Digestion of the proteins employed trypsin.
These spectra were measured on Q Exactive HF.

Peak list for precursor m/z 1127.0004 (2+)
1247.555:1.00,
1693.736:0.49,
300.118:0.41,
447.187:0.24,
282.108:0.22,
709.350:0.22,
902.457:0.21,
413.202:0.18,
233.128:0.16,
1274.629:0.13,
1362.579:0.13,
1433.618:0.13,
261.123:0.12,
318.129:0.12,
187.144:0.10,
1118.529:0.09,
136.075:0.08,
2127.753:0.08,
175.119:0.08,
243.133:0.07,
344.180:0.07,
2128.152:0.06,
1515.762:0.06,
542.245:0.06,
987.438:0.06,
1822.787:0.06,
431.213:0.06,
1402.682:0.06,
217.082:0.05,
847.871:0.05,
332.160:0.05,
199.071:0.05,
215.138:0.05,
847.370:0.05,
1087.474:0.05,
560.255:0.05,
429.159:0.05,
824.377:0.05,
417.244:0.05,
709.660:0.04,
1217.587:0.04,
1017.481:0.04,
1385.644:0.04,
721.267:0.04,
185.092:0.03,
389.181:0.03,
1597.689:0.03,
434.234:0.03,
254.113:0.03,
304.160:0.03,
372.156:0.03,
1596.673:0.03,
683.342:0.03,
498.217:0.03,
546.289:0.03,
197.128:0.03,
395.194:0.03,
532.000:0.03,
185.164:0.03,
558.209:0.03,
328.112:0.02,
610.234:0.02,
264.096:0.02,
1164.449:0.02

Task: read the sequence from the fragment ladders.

The neutral mass is 2251.986 Da for the 2+ precursor at m/z 1127.0004.

Beginning at water plus a proton (19.018), read the y ions from the C-terminus:
y1 175.119: +156.101 = R
y2 304.160: +129.041 = E
y3 417.244: +113.084 = L/I
y4 546.289: +129.045 = E
y5 709.350: +163.061 = Y
y6 824.377: +115.027 = D
y7 987.438: +163.061 = Y
y9 1247.555: +260.117 = possibly L/I + M(+15.99), or P + Y
y10 1362.579: +115.024 = D
y11 1433.618: +71.039 = A
y12 1596.673: +163.055 = Y
y13 1693.736: +97.063 = P
y14 1822.787: +129.051 = E
From the last y ion to the intact peptide (MH+): 430.21 = a gap of unknown composition

From a start of one proton (1.007), the b ions read from the N-terminal end:
b2 217.082: +216.075 = possibly C + L/I, or D + T, or E + S
b3 318.129: +101.047 = T
b4 431.213: +113.084 = L/I
b5 560.255: +129.042 = E

Reading, N- to C-terminus: (216.075 Da)TLEPYAD(260.117 Da)YDYELER (unresolved stretches are given as masses). I and L are not distinguished.

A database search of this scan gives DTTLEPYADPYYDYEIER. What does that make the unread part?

DT weighs 216.075, for the gap of 216.075.
PY weighs 260.116, for the gap of 260.117.
Whole peptide: calculated 2251.980 Da, measured 2251.986.

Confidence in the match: 99%
Peak assignments: 175.119 [y1], 304.160 [y2], 417.244 [y3], 546.289 [y4], 709.350 [y5], 824.377 [y6], 987.438 [y7], 1247.555 [y9], 1362.579 [y10], 1433.618 [y11], 1596.673 [y12], 1693.736 [y13], 847.370 [y13++], 1822.787 [y14], 217.082 [b2], 318.129 [b3], 431.213 [b4], 560.255 [b5], 199.071 [b2-H2O], 300.118 [b3-H2O], 413.202 [b4-H2O], 542.245 [b5-H2O], 187.144 [internal TL-CO], 197.128 [internal TL-H2O], 215.138 [internal TL], 233.128 [internal PY-CO], 243.133 [internal LE], 261.123 [internal PY], 332.160 [internal PYA], 344.180 [internal TLE], 447.187 [internal PYAD], 136.075 [imm. Y], 847.871 [y13++ M+1], 1597.689 [y12 M+1]